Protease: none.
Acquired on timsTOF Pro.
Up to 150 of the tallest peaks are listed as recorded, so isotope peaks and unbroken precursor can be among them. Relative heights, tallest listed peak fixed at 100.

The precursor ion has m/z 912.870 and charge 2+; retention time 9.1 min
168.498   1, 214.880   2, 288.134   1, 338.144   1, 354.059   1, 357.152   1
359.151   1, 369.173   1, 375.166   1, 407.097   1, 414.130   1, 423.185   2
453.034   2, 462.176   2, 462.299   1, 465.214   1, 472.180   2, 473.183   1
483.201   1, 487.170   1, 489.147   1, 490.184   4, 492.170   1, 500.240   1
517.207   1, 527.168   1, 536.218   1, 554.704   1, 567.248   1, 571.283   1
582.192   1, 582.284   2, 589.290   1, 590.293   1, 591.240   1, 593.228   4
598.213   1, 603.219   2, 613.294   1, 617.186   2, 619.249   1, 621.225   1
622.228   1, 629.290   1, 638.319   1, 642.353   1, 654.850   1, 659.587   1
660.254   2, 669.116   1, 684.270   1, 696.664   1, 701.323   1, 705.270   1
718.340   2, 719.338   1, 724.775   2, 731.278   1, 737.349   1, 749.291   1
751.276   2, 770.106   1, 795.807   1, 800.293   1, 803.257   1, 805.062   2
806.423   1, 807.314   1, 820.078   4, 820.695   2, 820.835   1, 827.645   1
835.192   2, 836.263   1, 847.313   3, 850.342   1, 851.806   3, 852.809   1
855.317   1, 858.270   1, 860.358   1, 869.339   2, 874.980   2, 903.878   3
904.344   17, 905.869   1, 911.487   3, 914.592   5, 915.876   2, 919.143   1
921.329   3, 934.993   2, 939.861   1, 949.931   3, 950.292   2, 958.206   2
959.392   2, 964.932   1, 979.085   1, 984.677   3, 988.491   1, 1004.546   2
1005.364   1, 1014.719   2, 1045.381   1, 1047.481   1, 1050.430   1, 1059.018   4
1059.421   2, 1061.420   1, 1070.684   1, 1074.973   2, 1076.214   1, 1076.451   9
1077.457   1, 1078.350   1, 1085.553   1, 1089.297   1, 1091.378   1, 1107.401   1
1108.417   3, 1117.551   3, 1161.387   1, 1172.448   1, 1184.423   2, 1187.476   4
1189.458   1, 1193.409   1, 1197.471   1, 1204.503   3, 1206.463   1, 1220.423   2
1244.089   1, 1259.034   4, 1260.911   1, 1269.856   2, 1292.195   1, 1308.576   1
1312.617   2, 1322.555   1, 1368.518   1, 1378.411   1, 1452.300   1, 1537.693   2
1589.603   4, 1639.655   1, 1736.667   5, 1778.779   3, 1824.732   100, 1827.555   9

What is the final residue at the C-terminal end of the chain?
A, alanine.

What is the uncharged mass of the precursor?
Taking the proton mass 1.00728 off the m/z and then multiplying by 2 gives 1823.725 Da.

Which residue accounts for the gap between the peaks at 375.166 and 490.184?
They sit 115.018 apart, and that matches aspartate (D) (residue mass 115.027).

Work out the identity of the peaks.
589.29 -> y5, 718.34 -> y6 +E, 1076.45 -> y10, 1204.50 -> y11 +Q, 288.13 -> b2 +WT, 375.17 -> b3 +S, 490.18 -> b4 +D, 621.23 -> b5 +M, 749.29 -> b6 +Q, 921.33 -> b8 +GD, 1107.40 -> b10 +GE, 571.28 -> y5-H2O, 701.32 -> y6-NH3, 1059.42 -> y10-NH3, 1187.48 -> y11-NH3, 357.15 -> b3-H2O, 472.18 -> b4-H2O, 603.22 -> b5-H2O, 731.28 -> b6-H2O, 1589.60 -> b14-NH3, 903.88 -> precursor-H2O^2, 904.34 -> precursor-NH3^2, 1824.73 -> precursor, 473.18 -> b4-H2O 13C, 590.29 -> y5 13C, 622.23 -> b5 13C, 719.34 -> y6 13C, 1077.46 -> y10 13C

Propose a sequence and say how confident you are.
WTSDMQGDGEEQNKEA
ID confidence: 99%